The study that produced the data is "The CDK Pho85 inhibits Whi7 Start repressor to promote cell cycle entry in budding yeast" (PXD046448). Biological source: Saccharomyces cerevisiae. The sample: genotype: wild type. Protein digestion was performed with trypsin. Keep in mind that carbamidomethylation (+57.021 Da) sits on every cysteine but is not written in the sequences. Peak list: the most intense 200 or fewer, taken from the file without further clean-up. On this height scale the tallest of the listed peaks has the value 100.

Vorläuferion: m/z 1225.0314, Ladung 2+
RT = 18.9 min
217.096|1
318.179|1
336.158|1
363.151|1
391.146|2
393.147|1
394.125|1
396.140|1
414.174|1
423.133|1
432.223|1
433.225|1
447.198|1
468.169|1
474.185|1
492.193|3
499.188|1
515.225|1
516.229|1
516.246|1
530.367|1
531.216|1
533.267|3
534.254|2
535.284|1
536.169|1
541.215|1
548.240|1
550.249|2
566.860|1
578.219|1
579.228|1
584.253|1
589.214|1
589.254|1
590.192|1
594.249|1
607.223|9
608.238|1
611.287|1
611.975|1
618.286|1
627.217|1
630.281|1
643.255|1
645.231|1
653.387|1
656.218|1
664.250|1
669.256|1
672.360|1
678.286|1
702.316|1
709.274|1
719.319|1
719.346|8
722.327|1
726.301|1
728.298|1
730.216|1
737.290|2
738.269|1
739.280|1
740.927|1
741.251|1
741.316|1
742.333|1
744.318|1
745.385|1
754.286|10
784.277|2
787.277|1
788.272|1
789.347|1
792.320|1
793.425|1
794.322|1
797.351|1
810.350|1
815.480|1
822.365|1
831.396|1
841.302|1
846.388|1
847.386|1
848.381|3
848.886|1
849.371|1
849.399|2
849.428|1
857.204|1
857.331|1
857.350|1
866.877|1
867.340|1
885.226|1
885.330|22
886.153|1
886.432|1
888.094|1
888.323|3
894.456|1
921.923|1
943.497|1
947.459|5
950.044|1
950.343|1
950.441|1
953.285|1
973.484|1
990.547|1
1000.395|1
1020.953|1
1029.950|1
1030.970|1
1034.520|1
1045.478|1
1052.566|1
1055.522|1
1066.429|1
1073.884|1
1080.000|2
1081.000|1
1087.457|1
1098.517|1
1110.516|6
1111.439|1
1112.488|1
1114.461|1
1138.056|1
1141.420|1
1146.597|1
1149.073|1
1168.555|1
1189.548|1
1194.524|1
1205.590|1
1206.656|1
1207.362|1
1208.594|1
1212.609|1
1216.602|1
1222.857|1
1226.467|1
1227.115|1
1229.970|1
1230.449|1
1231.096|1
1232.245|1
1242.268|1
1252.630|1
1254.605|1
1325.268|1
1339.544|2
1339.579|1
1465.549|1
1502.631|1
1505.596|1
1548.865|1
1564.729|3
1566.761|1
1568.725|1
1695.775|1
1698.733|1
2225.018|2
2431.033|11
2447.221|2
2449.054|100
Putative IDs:
1. CMVTDFMPEDIYVEWTNNGK (confidence 0.99)
Modifications: only the fixed ones
Molecular formula: C107H157N25O35S3
Theoretical neutral mass: 2448.0436 Da
Matched intensity: 64%
Cleavages seen: 12 of 19
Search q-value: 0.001
Precursor neutral mass: 2448.048 Da
Cleavage: one end was not made by the enzyme
Annotation:
| m/z | ion |
|---|---|
| 2449.054 | p |
| 885.330 | b7 |
| 754.286 | b6 |
| 607.223 | b5 |
| 719.346 | y6 |
| 1110.516 | y9 |
| 947.459 | y8 |
| 1564.729 | y13 |
| 848.381 | y7 |
| 492.193 | b4 |
| 533.267 | y5 |
| 1339.544 | b11 |
| 391.146 | b3 |
| 1205.590 | y10-18 |
| 432.223 | y4 |
| 857.331 | a7 |
| 516.246 | y5-17 |
| 921.923 | y15(2+) |
| 1020.953 | y17-18(2+) |
| 1029.950 | y17(2+) |
| 363.151 | a3 |
| 1695.775 | y14 |
| 589.214 | b5-18 |
| 531.216 | int EWTN |
| 318.179 | y3 |
| 579.228 | a5 |
| 474.185 | b4-18 |
| 433.225 | y4 M+1 |
| 702.316 | y6-17 |